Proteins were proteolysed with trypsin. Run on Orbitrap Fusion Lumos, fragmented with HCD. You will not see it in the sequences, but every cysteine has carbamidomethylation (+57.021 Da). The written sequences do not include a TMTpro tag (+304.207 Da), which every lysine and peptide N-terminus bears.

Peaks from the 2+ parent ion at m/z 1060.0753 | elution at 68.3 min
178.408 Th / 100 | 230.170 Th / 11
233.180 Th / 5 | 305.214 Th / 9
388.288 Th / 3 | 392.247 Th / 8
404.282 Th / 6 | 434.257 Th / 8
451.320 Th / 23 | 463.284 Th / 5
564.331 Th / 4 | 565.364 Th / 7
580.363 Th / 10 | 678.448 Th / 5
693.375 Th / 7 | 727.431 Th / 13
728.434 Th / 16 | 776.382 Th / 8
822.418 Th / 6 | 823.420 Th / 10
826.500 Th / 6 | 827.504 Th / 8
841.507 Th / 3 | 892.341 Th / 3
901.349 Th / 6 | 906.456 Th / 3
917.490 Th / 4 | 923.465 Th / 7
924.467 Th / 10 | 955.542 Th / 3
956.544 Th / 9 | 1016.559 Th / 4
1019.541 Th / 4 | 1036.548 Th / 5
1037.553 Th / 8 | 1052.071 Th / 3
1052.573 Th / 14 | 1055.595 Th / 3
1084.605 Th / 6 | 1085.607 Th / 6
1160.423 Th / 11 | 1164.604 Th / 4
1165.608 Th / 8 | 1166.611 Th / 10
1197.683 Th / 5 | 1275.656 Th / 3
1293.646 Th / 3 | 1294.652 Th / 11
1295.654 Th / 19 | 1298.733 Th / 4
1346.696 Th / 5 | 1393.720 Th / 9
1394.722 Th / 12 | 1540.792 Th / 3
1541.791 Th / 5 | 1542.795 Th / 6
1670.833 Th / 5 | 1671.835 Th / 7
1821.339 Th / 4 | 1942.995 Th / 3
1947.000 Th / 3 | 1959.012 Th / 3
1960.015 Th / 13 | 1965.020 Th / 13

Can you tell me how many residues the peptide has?
Number of residues: 13.

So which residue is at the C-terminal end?
Lysine, i.e. K.

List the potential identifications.
SATEETLQEVFEK, probability 0.99

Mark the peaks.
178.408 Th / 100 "n/a" | 230.170 Th / 11 "n/a"
233.180 Th / 5 "n/a" | 305.214 Th / 9 "whole tag"
388.288 Th / 3 "n/a" | 392.247 Th / 8 "b1"
404.282 Th / 6 "n/a" | 434.257 Th / 8 "n/a"
451.320 Th / 23 "y1" | 463.284 Th / 5 "b2"
564.331 Th / 4 "b3" | 565.364 Th / 7 "n/a"
580.363 Th / 10 "y2" | 678.448 Th / 5 "n/a"
693.375 Th / 7 "b4" | 727.431 Th / 13 "y3"
728.434 Th / 16 "n/a" | 776.382 Th / 8 "n/a"
822.418 Th / 6 "b5" | 823.420 Th / 10 "n/a"
826.500 Th / 6 "y4" | 827.504 Th / 8 "n/a"
841.507 Th / 3 "n/a" | 892.341 Th / 3 "n/a"
901.349 Th / 6 "n/a" | 906.456 Th / 3 "n/a"
917.490 Th / 4 "n/a" | 923.465 Th / 7 "b6"
924.467 Th / 10 "n/a" | 955.542 Th / 3 "y5"
956.544 Th / 9 "n/a" | 1016.559 Th / 4 "n/a"
1019.541 Th / 4 "n/a" | 1036.548 Th / 5 "b7"
1037.553 Th / 8 "n/a" | 1052.071 Th / 3 "n/a"
1052.573 Th / 14 "n/a" | 1055.595 Th / 3 "n/a"
1084.605 Th / 6 "n/a" | 1085.607 Th / 6 "n/a"
1160.423 Th / 11 "n/a" | 1164.604 Th / 4 "b8"
1165.608 Th / 8 "n/a" | 1166.611 Th / 10 "n/a"
1197.683 Th / 5 "n/a" | 1275.656 Th / 3 "n/a"
1293.646 Th / 3 "b9" | 1294.652 Th / 11 "n/a"
1295.654 Th / 19 "n/a" | 1298.733 Th / 4 "n/a"
1346.696 Th / 5 "n/a" | 1393.720 Th / 9 "n/a"
1394.722 Th / 12 "n/a" | 1540.792 Th / 3 "n/a"
1541.791 Th / 5 "n/a" | 1542.795 Th / 6 "n/a"
1670.833 Th / 5 "n/a" | 1671.835 Th / 7 "n/a"
1821.339 Th / 4 "n/a" | 1942.995 Th / 3 "n/a"
1947.000 Th / 3 "n/a" | 1959.012 Th / 3 "n/a"
1960.015 Th / 13 "n/a" | 1965.020 Th / 13 "n/a"